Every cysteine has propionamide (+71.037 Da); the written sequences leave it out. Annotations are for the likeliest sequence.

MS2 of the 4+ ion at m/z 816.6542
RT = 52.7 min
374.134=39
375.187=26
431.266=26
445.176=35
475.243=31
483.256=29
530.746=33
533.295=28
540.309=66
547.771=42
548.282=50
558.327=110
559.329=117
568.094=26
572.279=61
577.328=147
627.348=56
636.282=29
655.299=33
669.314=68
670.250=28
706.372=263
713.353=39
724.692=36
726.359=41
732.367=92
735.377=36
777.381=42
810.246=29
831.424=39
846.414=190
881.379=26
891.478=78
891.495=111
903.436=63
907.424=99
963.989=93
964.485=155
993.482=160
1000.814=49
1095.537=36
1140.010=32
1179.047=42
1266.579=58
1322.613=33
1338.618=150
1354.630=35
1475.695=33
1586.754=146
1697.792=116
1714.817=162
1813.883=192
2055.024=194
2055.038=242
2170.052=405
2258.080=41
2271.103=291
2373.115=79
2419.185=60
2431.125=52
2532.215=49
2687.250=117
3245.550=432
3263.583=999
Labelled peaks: 577.328 y(5) | 706.372 y(6) +E | 891.495 y(8) +GK | 1586.754 y(13) | 1714.817 y(14) +Q | 572.279 y(14)^3 | 1813.883 y(15) +V | 963.989 y(16)^2 +L | 2055.024 y(18) +GA | 2170.052 y(19) +D | 2271.103 y(20) +T | 2532.215 y(22) +NF | 558.327 b(5) | 732.367 b(6) +C | 846.414 b(7) +N | 993.482 b(8) +F | 547.771 b(9)^2 +T | 1266.579 b(11) +DG | 669.314 b(12)^2 +A | 2258.080 b(19) | 2373.115 b(20) +D | 2687.250 b(23) +GKE | 1697.792 y(14)-NH3 | 540.309 b(5)-H2O | 3263.583 prec | 964.485 y(16)^2 isotope
Proposed sequence: KTQTVCNFTDGALVQHQEWDGKESTITR
Conf.: 99%
Other contenders: nothing close
Monoisotopic mass: 3262.5677 Da; Error: +6.1 ppm; Intensity explained: 66%; Cleavages seen: 15 of 27; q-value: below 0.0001; Protein's organism: Homo sapiens

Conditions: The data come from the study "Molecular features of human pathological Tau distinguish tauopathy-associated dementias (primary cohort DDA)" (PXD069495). Sampled organism(s): Homo sapiens. Recorded for this sample: material: cerebral cortex; clinical group: Alzheimer disease; extract: sarkosyl-insoluble fraction. Protease for the digest: trypsin. Which instrument? timsTOF Pro.